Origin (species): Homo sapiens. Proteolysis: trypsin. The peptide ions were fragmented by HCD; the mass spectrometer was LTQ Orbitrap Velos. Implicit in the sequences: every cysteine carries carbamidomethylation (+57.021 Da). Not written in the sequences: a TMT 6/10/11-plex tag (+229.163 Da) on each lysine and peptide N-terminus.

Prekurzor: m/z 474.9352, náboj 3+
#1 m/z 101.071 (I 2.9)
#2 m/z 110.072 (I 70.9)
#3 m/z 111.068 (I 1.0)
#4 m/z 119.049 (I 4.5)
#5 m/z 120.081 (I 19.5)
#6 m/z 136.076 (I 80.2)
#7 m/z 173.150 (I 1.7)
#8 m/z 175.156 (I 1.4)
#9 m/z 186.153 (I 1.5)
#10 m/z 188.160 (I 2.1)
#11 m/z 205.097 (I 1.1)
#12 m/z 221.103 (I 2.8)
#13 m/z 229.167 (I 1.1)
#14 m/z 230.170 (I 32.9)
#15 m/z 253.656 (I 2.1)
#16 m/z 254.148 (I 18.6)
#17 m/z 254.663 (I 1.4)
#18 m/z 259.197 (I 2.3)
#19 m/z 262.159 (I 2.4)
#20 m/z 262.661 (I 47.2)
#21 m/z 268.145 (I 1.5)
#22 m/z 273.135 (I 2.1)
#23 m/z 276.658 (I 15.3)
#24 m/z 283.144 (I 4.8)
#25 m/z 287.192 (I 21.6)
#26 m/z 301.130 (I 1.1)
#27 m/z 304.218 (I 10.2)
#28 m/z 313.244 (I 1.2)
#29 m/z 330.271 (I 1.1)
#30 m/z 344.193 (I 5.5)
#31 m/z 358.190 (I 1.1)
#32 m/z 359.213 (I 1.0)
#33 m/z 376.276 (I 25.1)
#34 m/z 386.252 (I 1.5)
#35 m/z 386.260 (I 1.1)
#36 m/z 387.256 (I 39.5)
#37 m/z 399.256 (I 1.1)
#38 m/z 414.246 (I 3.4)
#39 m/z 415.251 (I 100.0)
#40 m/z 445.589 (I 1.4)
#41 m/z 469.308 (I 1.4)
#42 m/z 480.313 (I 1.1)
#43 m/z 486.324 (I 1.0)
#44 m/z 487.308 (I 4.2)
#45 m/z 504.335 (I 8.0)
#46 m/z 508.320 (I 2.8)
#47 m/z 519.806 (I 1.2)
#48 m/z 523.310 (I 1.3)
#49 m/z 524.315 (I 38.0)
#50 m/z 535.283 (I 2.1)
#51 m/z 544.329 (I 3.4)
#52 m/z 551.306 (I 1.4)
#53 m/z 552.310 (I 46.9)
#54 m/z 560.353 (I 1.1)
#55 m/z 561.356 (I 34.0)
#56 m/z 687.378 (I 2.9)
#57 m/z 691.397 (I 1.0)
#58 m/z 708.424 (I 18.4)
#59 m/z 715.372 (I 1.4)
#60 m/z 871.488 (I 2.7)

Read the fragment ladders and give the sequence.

With a charge of 3+, the precursor at m/z 474.9352 amounts to 1421.784 Da as a neutral molecule.

The y ladder begins at 19.018 (water plus a proton) and is read from the C-terminus:
y1 376.276: +357.258 = K(+229.16)
y2 504.335: +128.059 = Q
y3 561.356: +57.021 = G
y4 708.424: +147.068 = F
y5 871.488: +163.064 = Y
Subtract the last y ion from the whole peptide (MH+): 551.30 = a gap, left open

Stepping through the b ions from the N-terminus, beginning from a proton (1.007):
b1 287.192: +286.185 = G with the terminal +229.16
b2 415.251: +128.059 = Q
b3 552.310: +137.059 = H
b4 715.372: +163.062 = Y

Answer: the peptide is GQHYFGQK, with calculated mass 1421.782 Da.

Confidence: 0.99
Peak identities:
m/z 101.071: imm Q
m/z 110.072: imm H
m/z 120.081: imm F
m/z 136.076: imm Y
m/z 205.097: FG internal
m/z 230.170: cleaved tag
m/z 259.197: a1+
m/z 268.145: b3-NH3++
m/z 273.135: HY-CO internal
m/z 276.658: b3++
m/z 287.192: b1+
m/z 301.130: HY internal
m/z 358.190: b4++
m/z 376.276: y1+
m/z 387.256: a2+
m/z 415.251: b2+
m/z 486.324: y2-H2O+
m/z 487.308: y2-NH3+
m/z 504.335: y2+
m/z 524.315: a3+
m/z 535.283: b3-NH3+
m/z 544.329: y3-NH3+
m/z 552.310: b3+
m/z 561.356: y3+
m/z 687.378: a4+
m/z 691.397: y4-NH3+
m/z 708.424: y4+
m/z 715.372: b4+
m/z 871.488: y5+